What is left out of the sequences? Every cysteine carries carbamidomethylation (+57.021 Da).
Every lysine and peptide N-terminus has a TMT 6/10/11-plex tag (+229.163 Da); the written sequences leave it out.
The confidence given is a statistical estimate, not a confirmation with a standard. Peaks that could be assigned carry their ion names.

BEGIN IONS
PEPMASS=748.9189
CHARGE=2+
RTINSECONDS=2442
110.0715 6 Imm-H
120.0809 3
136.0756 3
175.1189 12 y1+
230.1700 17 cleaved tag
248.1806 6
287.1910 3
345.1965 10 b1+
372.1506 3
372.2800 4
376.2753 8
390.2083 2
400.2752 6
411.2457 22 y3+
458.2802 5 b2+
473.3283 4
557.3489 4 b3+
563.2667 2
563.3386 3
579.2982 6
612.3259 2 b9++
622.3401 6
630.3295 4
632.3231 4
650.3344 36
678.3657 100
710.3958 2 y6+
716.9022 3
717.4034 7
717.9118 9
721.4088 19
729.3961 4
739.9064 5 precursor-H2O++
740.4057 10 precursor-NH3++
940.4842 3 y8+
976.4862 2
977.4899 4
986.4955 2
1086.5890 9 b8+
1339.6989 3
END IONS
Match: DLVTEALDHVR
Conf.: 99%
Mods: only the fixed ones
Formula: C62[13C]4H110N17[15N]O21
Theoretical neutral mass: 1495.8197 Da
Precursor mass error: +2.3 ppm
Cleavages seen: 7 of 10
Source protein: L-seryl-tRNA(Sec) selenium transferase (selA, A0ABX6NFL0)
Position in protein: 37-47
Organism: Oceanidesulfovibrio marinus
Neutral mass: 1495.823 Da
Order taken from the database: T4-E5, A6-D8

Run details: The sample analysed here came from Oceanidesulfovibrio marinus. Recorded for this sample: run type: fraction series; strain: CS1; material: cells. The enzyme used for digestion was trypsin. Fragmentation: HCD; instrument: Q Exactive Plus.